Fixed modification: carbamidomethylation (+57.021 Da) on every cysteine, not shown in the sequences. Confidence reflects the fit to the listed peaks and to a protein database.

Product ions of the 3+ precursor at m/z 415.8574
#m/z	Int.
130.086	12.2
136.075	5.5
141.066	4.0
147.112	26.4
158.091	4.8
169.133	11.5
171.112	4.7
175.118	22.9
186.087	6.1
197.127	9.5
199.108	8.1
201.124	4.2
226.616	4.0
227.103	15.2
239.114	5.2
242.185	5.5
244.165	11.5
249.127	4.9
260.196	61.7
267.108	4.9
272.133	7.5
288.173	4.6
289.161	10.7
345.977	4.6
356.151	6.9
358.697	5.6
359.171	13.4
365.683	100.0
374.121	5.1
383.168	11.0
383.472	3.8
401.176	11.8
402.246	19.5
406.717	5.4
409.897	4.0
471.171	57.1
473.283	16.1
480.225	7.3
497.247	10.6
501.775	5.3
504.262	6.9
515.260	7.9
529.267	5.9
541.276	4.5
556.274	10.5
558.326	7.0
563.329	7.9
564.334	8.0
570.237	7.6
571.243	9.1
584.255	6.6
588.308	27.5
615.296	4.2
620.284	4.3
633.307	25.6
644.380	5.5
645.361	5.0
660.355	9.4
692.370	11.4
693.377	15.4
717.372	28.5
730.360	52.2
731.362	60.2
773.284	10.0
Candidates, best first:
#1 ERDPCDALNR (very strong, 99%)
PTMs: only the fixed ones; Precursor mass error: -5.1 ppm; Share of listed intensity explained: 17%; Backbone bonds with an ion: 6 of 9; Order not fixed by the main ion series: E1-D3, P4-C5
Peak assignments:
588.31,y5
175.12,y1
402.25,y3
473.28,y4
401.18,b3
383.17,b3-H2O
289.16,y2
773.28,b6
272.13,y2-NH3
480.23,b4-H2O
158.09,y1-NH3
Further peaks fit a co-eluting peptide: VPEEDLK (2+), giving y1 147.11, b2 197.13, y2 260.20, y4 504.26, b5 570.24, y5 633.31, y6 730.36

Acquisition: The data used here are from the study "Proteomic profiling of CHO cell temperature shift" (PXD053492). Source organism: Cricetulus griseus. Recorded for this sample: strain: CHO-K1 (monoclonal antibody producing); material: cells; medium: SFM-II; treatment: temperature shift to 31 °C. Digestion of the proteins employed trypsin. Fragmentation: HCD; instrument: Orbitrap Eclipse.